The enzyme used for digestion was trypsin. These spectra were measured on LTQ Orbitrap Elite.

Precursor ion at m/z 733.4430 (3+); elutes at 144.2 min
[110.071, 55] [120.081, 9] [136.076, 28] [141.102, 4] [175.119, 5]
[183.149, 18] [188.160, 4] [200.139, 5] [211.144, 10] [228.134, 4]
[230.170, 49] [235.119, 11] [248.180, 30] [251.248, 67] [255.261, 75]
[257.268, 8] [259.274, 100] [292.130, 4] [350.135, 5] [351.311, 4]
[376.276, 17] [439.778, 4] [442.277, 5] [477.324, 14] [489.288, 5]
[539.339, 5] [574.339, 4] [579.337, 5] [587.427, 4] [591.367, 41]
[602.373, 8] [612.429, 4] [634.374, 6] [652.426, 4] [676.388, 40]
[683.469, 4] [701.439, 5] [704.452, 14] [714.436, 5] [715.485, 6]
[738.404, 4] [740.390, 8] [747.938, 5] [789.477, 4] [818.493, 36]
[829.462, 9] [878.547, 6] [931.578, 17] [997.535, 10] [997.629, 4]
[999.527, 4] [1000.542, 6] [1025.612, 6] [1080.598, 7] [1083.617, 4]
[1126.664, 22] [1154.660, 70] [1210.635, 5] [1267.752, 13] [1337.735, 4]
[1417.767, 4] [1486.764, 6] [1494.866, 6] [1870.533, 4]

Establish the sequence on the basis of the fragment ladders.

At charge 3+, a precursor m/z of 733.4430 gives a neutral mass of 2197.307 Da.

y series read C-terminus first; origin at water plus a proton (19.018):
y1 376.276: +357.258 = K(+229.16)
y2 477.324: +101.048 = T
y3 591.367: +114.043 = N
y4 704.452: +113.085 = L/I
y5 818.493: +114.041 = N
y6 931.578: +113.085 = L/I
Going from the last y ion to the whole peptide (MH+): 1266.74 = residues left unassigned

With a proton (1.007) as the starting point, the b ladder from the N-terminus reads:
b1 587.427: +586.420 = K(+229.16) with the terminal +229.16
b2 715.485: +128.058 = Q
b3 878.547: +163.062 = Y
b4 1025.612: +147.065 = F
b5 1154.660: +129.048 = E
b6 1267.752: +113.092 = L/I
b8 1494.866: +227.114 = a mass that would fit L/I + N, or Q + V

The matched sequence, (tmt)-K(tmt)QYFEIININTK(tmt), has a theoretical mass of 2197.308 Da. Note that the steps do not separate L from I.

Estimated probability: 99%
Marked peaks: 120.08 F immonium, 136.08 Y immonium, 230.17 cleaved tag, 376.28 y1, 439.78 b3^2, 477.32 y2, 574.34 y3-17, 587.43 b1, 591.37 y3, 634.37 b6^2, 704.45 y4, 715.49 b2, 747.94 b8^2, 818.49 y5, 878.55 b3, 931.58 y6, 997.63 a4, 1025.61 b4, 1126.66 a5, 1154.66 b5, 1267.75 b6, 1494.87 b8